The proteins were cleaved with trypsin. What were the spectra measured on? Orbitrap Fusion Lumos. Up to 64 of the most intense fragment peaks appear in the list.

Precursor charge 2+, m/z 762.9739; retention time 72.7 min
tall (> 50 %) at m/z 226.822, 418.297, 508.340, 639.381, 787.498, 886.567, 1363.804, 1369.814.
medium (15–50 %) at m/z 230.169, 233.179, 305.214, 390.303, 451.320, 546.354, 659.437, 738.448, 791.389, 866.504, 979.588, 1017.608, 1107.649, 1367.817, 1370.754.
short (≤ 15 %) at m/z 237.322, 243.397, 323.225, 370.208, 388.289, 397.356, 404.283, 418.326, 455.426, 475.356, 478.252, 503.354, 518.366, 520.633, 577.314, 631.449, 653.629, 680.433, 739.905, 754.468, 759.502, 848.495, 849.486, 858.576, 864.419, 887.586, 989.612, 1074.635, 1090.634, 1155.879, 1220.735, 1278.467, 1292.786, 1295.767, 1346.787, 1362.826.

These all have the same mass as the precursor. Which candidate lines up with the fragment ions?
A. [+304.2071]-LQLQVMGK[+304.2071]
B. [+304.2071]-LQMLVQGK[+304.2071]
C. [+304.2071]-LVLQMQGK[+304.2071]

Candidate A, [+304.2071]-LQLQVMGK[+304.2071].

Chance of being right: 99%
Fragment assignments:
  787.498 b4
  639.381 y3
  418.297 b1
  508.340 y2
  886.567 b5
  546.354 b2
  659.437 b3
  738.448 y4
  305.214 whole tag
  866.504 y5
  1017.608 b6
  979.588 y6
  390.303 a1
  451.320 y1
  1107.649 y7
  849.486 y5-NH3
  518.366 a2
  858.576 a5
  1074.635 b7
  754.468 precursor-NH3++
  631.449 a3
  1090.634 y7-NH3
  759.502 a4
  989.612 a6
  370.208 int QLQ